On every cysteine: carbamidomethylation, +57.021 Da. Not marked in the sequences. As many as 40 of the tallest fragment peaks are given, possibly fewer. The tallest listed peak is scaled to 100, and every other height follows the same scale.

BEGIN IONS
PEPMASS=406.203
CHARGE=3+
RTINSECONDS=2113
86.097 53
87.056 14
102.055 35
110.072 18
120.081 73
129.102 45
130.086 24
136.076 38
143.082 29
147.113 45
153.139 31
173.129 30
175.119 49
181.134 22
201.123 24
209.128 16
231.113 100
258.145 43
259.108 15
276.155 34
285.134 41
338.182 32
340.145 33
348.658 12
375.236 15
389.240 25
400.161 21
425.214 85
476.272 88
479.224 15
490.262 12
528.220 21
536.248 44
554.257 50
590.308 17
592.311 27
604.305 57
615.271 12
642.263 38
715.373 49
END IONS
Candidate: FHDQNVSLEK 99%
Modified residues: none
Chemical formula: C53H81N15O18
Calculated mass: 1215.5884 Da
Backbone bonds with an ion: 8 of 9
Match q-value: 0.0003
Protein match: Pseudouridine synthase B, ribosomal large subunit (rluB, D8DZW4)
Position in protein: 244-253
Observed mass: 1215.587 Da
Fragment assignments:
86.097,L/I immonium
87.056,N immonium
102.055,E immonium
110.072,H immonium
120.081,F immonium
129.102,y1-H2O
130.086,y1-NH3
147.113,y1
258.145,y2-H2O
276.155,y2
285.134,b2
389.240,y3
400.161,b3
476.272,y4
528.220,b4
642.263,b5

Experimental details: The sample under study is from Segatella baroniae B14. Sample conditions: strain: B14; material: cells; medium: M2-B. Proteins were proteolysed with trypsin. Spectra were recorded on Q Exactive HF using HCD fragmentation.